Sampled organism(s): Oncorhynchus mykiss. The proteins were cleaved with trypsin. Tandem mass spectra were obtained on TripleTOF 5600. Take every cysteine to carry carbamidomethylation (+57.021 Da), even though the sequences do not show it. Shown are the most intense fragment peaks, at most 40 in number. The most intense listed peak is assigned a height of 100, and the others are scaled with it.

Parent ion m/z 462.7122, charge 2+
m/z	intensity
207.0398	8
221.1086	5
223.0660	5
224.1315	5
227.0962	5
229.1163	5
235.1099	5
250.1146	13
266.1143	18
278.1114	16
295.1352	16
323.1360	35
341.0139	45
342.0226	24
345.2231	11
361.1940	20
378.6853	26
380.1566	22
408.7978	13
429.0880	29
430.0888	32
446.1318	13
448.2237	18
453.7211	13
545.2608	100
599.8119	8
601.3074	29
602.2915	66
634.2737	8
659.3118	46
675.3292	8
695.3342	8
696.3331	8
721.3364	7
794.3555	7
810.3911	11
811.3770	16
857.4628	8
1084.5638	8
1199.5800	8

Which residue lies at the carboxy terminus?
Arginine (R)

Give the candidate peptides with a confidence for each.
1) [-17.0265]-QGPGGPSGER | confident

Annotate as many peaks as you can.
266.11 b3, 323.14 b4, 378.69 y8++, 380.16 b5, 602.29 y6, 659.31 y7

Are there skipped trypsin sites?
No.

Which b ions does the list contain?
b3, b4 and b5.